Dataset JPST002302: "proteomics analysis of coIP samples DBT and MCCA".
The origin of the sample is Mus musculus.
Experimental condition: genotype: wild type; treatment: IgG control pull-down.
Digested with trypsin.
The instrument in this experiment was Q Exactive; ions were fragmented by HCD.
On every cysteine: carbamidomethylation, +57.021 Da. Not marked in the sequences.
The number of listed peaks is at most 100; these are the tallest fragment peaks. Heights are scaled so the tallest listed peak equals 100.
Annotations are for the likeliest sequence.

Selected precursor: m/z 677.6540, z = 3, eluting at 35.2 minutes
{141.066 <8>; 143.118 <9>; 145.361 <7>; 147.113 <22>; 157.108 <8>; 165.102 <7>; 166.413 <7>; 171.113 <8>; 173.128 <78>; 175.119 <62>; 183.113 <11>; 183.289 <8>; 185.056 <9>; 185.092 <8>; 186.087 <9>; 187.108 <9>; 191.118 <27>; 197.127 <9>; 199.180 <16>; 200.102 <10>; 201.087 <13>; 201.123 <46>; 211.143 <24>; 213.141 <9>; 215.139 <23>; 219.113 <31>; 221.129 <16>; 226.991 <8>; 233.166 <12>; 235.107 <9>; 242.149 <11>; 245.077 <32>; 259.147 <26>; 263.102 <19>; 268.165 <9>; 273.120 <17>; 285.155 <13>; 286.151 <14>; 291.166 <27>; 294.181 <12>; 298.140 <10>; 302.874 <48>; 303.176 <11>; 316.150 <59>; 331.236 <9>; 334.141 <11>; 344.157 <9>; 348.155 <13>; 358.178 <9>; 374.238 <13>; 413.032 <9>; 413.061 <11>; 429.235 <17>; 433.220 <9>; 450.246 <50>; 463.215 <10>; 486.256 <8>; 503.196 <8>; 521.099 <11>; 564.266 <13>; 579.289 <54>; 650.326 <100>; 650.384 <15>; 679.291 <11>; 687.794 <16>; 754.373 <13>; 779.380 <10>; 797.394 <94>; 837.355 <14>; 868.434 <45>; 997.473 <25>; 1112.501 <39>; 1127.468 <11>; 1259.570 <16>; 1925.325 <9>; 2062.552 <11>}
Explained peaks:
175.119 → y1
303.176 → y2
450.246 → y3
579.289 → y4
650.326 → y5
797.394 → y6
868.434 → y7
997.473 → y8
1112.501 → y9
1259.570 → y10
201.123 → b2
316.150 → b3
429.235 → b4
157.108 → y1-H2O
286.151 → y2-NH3
433.220 → y3-NH3
779.380 → y6-H2O
183.113 → b2-H2O
298.140 → b3-H2O
754.373 → b8-H2O
173.128 → a2
186.087 → internal-GQ
191.118 → internal-AF-CO
200.102 → internal-QA
201.087 → internal-EA
219.113 → internal-AF
235.107 → internal-FD-CO
245.077 → internal-DE
263.102 → internal-FD
273.120 → internal-SGQ
334.141 → internal-AFD
344.157 → internal-SGQA
348.155 → internal-EAF
Peptide: TVDLSGQAFDEAFAEFQR
Confidence: high, 99%
Also possible: none found
Modified residues: none
Share of listed intensity explained: 64%
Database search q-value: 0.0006
Species: Mus musculus
Observed mass: 2029.940 Da